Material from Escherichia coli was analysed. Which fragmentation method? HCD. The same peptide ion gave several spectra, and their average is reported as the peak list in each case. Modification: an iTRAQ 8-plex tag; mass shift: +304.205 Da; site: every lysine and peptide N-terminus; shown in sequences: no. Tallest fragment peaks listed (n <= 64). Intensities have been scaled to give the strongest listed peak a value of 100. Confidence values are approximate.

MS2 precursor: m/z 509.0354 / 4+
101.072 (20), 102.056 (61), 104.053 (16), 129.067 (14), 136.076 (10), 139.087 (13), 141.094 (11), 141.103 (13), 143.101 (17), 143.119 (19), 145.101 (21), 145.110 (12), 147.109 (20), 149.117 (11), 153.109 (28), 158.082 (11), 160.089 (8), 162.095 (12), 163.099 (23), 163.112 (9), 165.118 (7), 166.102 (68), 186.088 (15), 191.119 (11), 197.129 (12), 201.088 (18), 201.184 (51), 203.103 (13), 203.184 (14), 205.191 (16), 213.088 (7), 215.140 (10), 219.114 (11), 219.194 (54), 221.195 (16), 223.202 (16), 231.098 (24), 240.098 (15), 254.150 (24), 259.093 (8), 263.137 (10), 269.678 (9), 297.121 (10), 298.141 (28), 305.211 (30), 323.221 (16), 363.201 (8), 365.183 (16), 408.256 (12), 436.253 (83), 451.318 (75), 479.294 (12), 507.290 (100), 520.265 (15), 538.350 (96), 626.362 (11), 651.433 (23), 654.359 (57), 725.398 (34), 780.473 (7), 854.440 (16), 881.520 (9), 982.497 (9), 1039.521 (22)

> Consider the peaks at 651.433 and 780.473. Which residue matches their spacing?
Gap of 129.040 observed, consistent with residue mass 129.043 for glutamate (E).

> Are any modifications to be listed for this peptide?
No modification to report.

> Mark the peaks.
451.318: y1
538.350: y2
269.678: y2++
651.433: y3
780.473: y4
881.520: y5
436.253: b1
507.290: b2
654.359: b3
725.398: b4
854.440: b5
982.497: b6
1039.521: b7
408.256: a1
479.294: a2
626.362: a3
186.088: internal QG
191.119: internal AF-CO
197.129: internal IT-H2O
201.088: internal AE
203.103: internal TE-CO
213.088: internal TE-H2O
215.140: internal IT
219.114: internal AF
231.098: internal TE
101.072: imm. Q
102.056: imm. E
104.053: imm. M
305.211: cleaved tag

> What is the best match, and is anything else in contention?
- MAFAEQGITELSK (firm)

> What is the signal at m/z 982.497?
m/z 982.497 corresponds to b6, i.e. the first 6 residues (MAFAEQ), charge 1+.

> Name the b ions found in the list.
b1, b2, b3, b4, b5, b6 and b7.

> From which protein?
Cell division protein FtsZ (ftsZ, P0A9A6), residues 143 to 155.

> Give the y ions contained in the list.
y1, y2, y3, y4 and y5.